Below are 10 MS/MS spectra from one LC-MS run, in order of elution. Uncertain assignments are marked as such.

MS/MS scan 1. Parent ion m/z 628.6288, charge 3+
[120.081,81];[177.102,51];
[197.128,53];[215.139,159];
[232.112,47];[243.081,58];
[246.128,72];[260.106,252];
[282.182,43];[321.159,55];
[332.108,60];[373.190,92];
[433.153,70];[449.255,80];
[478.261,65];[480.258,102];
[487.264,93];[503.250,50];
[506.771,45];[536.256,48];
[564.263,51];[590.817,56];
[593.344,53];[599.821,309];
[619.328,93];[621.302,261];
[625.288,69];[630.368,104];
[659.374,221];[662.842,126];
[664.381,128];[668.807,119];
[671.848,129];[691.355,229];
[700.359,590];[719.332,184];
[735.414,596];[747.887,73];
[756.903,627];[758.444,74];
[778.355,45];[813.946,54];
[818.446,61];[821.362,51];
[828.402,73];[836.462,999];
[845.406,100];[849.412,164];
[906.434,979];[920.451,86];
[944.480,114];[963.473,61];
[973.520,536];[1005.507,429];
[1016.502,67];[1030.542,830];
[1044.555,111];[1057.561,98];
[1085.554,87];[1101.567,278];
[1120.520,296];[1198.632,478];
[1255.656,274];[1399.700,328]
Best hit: EIGFTSEDVGLDGDKC[Propionamide]K
P(correct): 0.75
Alternatives: none found
Peak labels: y8 = 906.434, y9 = 1005.507, y10 = 1120.520, y5 = 621.302, y13++ = 719.332, y7 = 849.412, a2 = 215.139, y12++ = 668.807, imm. F = 120.081, y3 = 449.255, int. TSED = 433.153, y11++ = 625.288, int. SED = 332.108, y2 = 321.159, y15++ = 821.362, y9++ = 503.250

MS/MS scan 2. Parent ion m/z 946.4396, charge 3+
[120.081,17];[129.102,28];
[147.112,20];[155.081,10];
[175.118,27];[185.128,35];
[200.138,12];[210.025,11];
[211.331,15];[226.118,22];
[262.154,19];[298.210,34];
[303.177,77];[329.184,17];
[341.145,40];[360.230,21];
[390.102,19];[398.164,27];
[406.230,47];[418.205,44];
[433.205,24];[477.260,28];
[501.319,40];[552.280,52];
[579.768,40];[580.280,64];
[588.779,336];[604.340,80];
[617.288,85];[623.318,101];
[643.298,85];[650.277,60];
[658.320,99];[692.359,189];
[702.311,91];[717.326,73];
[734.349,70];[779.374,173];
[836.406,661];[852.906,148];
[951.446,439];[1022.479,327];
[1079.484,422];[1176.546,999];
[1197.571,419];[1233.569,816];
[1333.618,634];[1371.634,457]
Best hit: AKEFFPSFGSSSSAATGPGADGSGASASATK isolated at M+2
P(correct): 0.90
Alternatives: none found
Modifications: none; Order not shown by the fragments: A1-K2, P6-T16, G24-S26, S28-T30
Peak labels: y14 = 1176.546, y15 = 1233.569, y10 = 836.406, y11 = 951.446, y13 = 1079.484, y14++ = 588.779, y12 = 1022.479, y8 = 692.359, y9 = 779.374, b5 = 623.318, y15++ = 617.288, int. KEFF = 552.280, y4 = 406.230, y14-H2O++ = 579.768, int. PGAD = 341.145, y1-H2O = 129.102, y5 = 477.260, int. PGADG = 398.164, int. PGA = 226.118, y1 = 147.112, imm. F = 120.081, b3 = 329.184, b2 = 200.138, int. GP = 155.081

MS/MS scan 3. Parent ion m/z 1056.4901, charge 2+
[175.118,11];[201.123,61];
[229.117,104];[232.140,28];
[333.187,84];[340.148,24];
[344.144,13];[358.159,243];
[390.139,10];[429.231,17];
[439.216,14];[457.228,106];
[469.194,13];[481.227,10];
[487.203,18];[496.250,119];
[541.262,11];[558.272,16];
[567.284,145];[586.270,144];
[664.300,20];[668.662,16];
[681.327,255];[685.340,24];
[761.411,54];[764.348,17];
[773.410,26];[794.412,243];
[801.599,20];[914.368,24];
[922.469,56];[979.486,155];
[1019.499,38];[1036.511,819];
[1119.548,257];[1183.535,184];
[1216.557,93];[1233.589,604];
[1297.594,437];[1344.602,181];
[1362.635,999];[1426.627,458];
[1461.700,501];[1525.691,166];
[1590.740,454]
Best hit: DLEVEVENM[Oxidation]GGQLNAYTGR isolated at M+1
P(correct): 0.99
Alternatives: none found
Modifications: oxidation on M9; Order not shown by the fragments: D1-L2, N8-M9
Peak labels: y13-CH4SO = 1362.635, y10 = 1036.511, y12-CH4SO = 1233.589, y14-CH4SO = 1461.700, y13 = 1426.627, y15-CH4SO = 1590.740, y12 = 1297.594, y11-CH4SO = 1119.548, y6 = 681.327, y7 = 794.412, b3 = 358.159, y14 = 1525.691, y9 = 979.486, y5 = 567.284, b5 = 586.270, y4 = 496.250, b4 = 457.228, b2 = 229.117, y3 = 333.187, a2 = 201.123, y8 = 922.469, y2 = 232.140, b6 = 685.340, b3-H2O = 340.148, y6-NH3 = 664.300, a4 = 429.231, a5 = 558.272, b4-H2O = 439.216, y1 = 175.118, int. M[Oxidation]GGQ = 390.139

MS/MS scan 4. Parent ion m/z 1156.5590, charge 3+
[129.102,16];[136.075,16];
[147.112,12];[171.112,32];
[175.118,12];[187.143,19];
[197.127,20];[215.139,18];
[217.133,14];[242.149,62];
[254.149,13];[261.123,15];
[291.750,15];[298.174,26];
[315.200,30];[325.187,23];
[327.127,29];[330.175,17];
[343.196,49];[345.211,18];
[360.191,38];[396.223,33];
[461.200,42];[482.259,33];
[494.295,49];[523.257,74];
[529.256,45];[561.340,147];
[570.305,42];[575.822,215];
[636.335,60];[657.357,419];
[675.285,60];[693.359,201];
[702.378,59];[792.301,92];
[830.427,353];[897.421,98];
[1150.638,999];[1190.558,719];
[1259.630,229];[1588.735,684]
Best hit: VAALTGTEGDATPFTDMTVDDVSTQLHGLGYQR isolated at M+1
P(correct): 0.85
Alternatives: none found
Modifications: none; Order not shown by the fragments: V1-A2, L4-T12, P13-V19, D20-V22, S23-L26, G30-Q32
Peak labels: y21++ = 1190.558, y14 = 1588.735, y7 = 830.427, y11 = 1259.630, y6 = 693.359, b10-H2O = 897.421, y4 = 523.257, b3 = 242.149, y5 = 636.335, int. TQL = 343.196, int. PFTD = 461.200, b2 = 171.112, int. TQL-H2O = 325.187, imm. Y = 136.075, y1 = 175.118

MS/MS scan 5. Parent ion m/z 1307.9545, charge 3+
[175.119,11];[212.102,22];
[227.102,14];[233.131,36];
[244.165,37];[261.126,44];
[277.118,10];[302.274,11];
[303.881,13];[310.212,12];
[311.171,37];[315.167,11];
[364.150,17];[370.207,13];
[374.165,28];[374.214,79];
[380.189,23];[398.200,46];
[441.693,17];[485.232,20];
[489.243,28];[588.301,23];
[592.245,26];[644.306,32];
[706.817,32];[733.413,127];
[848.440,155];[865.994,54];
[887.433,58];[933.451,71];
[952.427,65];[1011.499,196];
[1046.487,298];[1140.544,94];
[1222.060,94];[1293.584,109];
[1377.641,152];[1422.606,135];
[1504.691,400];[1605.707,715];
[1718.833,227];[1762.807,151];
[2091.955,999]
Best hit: M[Oxidation]LLDSFEVQSPN[Deamidated]VSYTPEFITSNYEYDTTKIDR isolated at M+2
P(correct): 0.45
Alternatives: M[Oxidation]LLDSFEVQSPNVSYTPEFITSNYEYDTTKIDR isolated at M+3 (0.40)
Peak labels (top candidate): y17 = 2091.955, y13 = 1605.707, y12 = 1504.691, y17++ = 1046.487, y14 = 1718.833, y8 = 1011.499, y7 = 848.440, y23++ = 1377.641, y6 = 733.413, y20++ = 1222.060, y9 = 1140.544, b3 = 374.214, y15++ = 933.451, b2 = 261.126, a2 = 233.131, b4 = 489.243, int. PEFIT = 588.301, int. SFE = 364.150, int. PE = 227.102, b3-CH4SO = 310.212, int. VQS = 315.167, y1 = 175.119, int. FE = 277.118

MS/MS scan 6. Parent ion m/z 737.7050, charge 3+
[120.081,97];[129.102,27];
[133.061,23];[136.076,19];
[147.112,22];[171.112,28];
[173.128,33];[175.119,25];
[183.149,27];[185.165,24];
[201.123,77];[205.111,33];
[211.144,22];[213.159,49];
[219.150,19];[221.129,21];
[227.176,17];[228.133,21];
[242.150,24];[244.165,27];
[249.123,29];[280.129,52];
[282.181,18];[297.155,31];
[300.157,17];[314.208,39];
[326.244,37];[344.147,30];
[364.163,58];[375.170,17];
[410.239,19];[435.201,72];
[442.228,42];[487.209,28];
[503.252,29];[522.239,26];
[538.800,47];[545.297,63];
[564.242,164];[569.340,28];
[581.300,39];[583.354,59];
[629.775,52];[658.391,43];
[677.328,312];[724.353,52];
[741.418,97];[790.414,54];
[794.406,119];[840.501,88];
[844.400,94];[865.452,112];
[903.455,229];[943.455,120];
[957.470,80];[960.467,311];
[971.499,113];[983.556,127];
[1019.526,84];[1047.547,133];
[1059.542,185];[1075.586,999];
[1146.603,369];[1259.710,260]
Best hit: DDLFKVNAGVVM[Oxidation]NLIEAC[Carbamidomethyl]GK isolated at M+2
P(correct): 0.95
Alternatives: none found
Modifications: oxidation on M12 and carbamidomethylation on C18; Order not shown by the fragments: D2-L3, F4-A8, V11-N13, C18-G19
Peak labels: y6 = 677.328, b9 = 960.467, b8 = 903.455, b10 = 1059.542, y5 = 564.242, y19++ = 1047.547, b9-NH3 = 943.455, imm. F = 120.081, y4 = 435.201, y3 = 364.163, y7 = 790.414, b3 = 344.147, y1-H2O = 129.102, y1 = 147.112, int. AGV = 228.133, int. M[Oxidation]NL = 375.170

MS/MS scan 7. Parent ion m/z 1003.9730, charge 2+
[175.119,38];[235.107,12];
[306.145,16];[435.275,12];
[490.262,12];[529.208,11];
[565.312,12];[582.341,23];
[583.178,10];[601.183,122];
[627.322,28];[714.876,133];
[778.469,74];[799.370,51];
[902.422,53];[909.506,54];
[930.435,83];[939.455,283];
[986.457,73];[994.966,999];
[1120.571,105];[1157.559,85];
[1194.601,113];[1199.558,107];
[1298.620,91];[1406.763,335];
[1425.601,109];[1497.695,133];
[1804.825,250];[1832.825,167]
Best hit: EGNYDLVGNNMPVFFIR with a sodium ion in place of a proton (+21.982 Da) (unlocalised)
P(correct): 0.90
Alternatives: none found
Peak labels: parent-H2O++ = 994.966, y12 = 1406.763, y16++ = 939.455, a16 = 1804.825, b16 = 1832.825, b5 = 601.183, y10 = 1194.601, b13 = 1425.601, y9-NH3 = 1120.571, y16-H2O++ = 930.435, y6 = 778.469, y7 = 909.506, y15-NH3++ = 902.422, y1 = 175.119, y4 = 582.341, y4-NH3 = 565.312, y3 = 435.275, b5-H2O = 583.178

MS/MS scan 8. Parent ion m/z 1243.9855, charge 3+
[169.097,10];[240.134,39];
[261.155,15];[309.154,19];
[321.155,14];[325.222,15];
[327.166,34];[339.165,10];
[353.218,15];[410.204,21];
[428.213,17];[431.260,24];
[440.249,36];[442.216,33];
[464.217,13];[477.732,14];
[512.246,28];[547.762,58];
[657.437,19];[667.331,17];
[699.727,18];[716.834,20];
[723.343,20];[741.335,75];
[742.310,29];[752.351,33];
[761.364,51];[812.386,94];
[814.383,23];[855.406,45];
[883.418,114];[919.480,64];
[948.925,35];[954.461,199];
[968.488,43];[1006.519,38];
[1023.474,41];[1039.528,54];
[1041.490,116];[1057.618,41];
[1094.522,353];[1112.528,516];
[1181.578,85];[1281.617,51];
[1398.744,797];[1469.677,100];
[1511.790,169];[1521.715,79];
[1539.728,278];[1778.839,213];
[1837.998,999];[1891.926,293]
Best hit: HASSVTSAAAASAPASTAPAAIPTQLPEDTIADLLAVNK isolated at M+1
P(correct): 0.90
Alternatives: none found
Modifications: none; Order not shown by the fragments: H1-A9, P14-A18, P19-A21, P23-L26, P27-D29, T30-L35, A36-V37, N38-K39
Peak labels: y17 = 1837.998, y13 = 1398.744, b13 = 1112.528, b13-H2O = 1094.522, b22 = 1891.926, b18 = 1539.728, b21 = 1778.839, b11 = 954.461, b12 = 1041.490, b10 = 883.418, b9 = 812.386, b18-H2O = 1521.715, b13-H2O++ = 547.762, b18-H2O++ = 761.364, b12-H2O = 1023.474, y10 = 1057.618, int. APA = 240.134, int. IPTQ = 440.249, int. PTQ = 327.166, b10++ = 442.216, b12-H2O++ = 512.246, y4 = 431.260, b8-H2O = 723.343, int. PTQ-H2O = 309.154, int. PASTA = 428.213, int. PAAI = 353.218, y2 = 261.155, b11++ = 477.732, b5-H2O = 464.217, int. AP = 169.097

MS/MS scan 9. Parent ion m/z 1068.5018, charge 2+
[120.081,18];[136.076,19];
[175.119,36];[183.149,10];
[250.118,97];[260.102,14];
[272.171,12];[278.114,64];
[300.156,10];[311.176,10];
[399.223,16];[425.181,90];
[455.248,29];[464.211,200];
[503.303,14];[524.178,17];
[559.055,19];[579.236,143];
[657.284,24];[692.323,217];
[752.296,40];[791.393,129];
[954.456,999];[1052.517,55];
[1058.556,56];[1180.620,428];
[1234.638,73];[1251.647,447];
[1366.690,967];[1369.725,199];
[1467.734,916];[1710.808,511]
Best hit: NYFDQTDALIYVIDSSDR isolated at M+1
P(correct): 0.99
Alternatives: none found
Modifications: none; Order not shown by the fragments: N1-Y2, D4-Q5, S15-D17
Peak labels: y8 = 954.456, y12 = 1366.690, y13 = 1467.734, y15 = 1710.808, y11 = 1251.647, y10 = 1180.620, y6 = 692.323, y4 = 464.211, y5 = 579.236, y7 = 791.393, a2 = 250.118, b3 = 425.181, y11-NH3 = 1234.638, b2 = 278.114, b6-NH3 = 752.296, y1 = 175.119, imm. Y = 136.076, imm. F = 120.081, b2-H2O = 260.102, int. DAL = 300.156

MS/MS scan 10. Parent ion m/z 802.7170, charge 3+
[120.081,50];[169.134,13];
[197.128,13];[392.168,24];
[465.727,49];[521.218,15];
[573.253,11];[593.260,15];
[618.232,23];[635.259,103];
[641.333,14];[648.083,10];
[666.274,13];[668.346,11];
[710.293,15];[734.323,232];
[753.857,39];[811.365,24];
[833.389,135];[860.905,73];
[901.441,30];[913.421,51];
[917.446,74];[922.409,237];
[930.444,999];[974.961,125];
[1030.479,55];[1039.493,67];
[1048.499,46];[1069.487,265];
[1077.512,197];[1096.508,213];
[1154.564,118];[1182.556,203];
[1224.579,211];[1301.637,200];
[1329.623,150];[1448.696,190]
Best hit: LTDQDIVDFIFFPVVNEGC[Carbamidomethyl]R plus a sodium ion in place of a proton (+21.982 Da), site not determined
P(correct): 0.90
Alternatives: none found
Peak labels: y8 = 930.444, b9 = 1069.487, b8 = 922.409, y6 = 734.323, y18++ = 1096.508, y10 = 1224.579, b10 = 1182.556, a11 = 1301.637, y9 = 1077.512, b11 = 1329.623, y7 = 833.389, y16++ = 974.961, a10 = 1154.564, y5 = 635.259, y15++ = 917.446, y14++ = 860.905, y17-NH3++ = 1030.479, y8-NH3 = 913.421, imm. F = 120.081, y8++ = 465.727, y3 = 392.168, y13++ = 811.365, y5-NH3 = 618.232, y4 = 521.218, b2-H2O = 197.128, b5 = 573.253

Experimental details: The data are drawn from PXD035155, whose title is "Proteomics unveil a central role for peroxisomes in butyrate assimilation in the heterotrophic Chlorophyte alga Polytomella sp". Sample origin: Polytomella sp. SAG 198.80. Total cell proteins stacked in 12% SDS-PAGE, in-gel trypsin digestion; nanoLC-MS/MS on Ultimate 3000 RSLCnano with C18 column (80 min gradient) and Q Exactive HF; label-free MS1 quantification. Protease for the digest: trypsin. MS used: Q Exactive HF.